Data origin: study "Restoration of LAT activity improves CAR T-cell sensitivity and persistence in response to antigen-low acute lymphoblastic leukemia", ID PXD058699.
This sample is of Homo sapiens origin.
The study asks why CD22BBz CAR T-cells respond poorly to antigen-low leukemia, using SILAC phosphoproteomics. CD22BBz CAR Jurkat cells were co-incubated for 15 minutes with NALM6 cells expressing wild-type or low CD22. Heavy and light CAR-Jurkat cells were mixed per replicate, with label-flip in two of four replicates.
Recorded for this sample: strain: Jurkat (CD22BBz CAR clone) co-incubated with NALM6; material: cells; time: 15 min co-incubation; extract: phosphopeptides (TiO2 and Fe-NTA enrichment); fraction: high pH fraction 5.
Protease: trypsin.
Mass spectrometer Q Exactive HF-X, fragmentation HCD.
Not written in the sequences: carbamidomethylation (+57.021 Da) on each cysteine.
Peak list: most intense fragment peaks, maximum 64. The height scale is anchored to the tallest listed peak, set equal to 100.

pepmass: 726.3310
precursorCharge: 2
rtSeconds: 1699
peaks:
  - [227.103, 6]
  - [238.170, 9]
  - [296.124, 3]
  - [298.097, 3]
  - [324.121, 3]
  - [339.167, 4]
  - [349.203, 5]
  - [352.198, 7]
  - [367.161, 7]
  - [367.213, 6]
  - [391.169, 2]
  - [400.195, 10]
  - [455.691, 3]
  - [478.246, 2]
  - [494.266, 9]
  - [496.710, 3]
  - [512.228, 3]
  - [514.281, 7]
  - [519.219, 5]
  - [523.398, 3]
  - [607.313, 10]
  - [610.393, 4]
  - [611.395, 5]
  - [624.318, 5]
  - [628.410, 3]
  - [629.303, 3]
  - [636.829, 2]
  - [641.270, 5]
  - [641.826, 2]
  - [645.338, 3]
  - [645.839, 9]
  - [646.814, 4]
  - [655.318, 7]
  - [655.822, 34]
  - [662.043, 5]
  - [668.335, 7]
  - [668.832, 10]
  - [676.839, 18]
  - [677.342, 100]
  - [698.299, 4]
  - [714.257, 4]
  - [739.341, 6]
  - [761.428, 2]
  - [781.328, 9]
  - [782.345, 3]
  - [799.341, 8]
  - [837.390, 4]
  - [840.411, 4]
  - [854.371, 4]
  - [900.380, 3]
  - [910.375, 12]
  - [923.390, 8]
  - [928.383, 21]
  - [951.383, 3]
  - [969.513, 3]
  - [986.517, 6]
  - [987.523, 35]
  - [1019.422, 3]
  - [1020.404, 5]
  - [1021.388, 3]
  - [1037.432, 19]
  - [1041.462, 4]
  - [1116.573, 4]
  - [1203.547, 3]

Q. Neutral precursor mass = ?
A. Neutral mass = 2 × (m/z − 1.00728) = 1450.647 Da.

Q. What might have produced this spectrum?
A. AS[Phospho]PEPEK[Label:2H(4)]DFSEK[Label:2H(4)]
Confidence in the match: secure, 99%

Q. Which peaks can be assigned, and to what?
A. p-H3PO4^2 677.342; y8 987.523; y10^2 607.313; y8^2 494.266; b4-H3PO4 367.161; y4 514.281; y3 367.213; y3-H2O 349.203; y9 1116.573; b8-H3PO4 840.411; b11-H3PO4 1203.547; y5 629.303; y8-H2O 969.513; y6 761.428; y11-H3PO4^2 641.826

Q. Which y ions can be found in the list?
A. y3, y4, y5, y6, y8, y9 and y10.

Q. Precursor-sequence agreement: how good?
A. Taking 726.3307 as the calculated m/z, the error equals +0.4 ppm.

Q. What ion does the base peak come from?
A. Peak m/z 677.342 -> p-H3PO4^2: the whole peptide after loss of phosphoric acid.

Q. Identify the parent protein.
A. MYND-type zinc finger-containing chromatin reader ZMYND8 (ZMYND8, Q9ULU4), residues 667 to 678.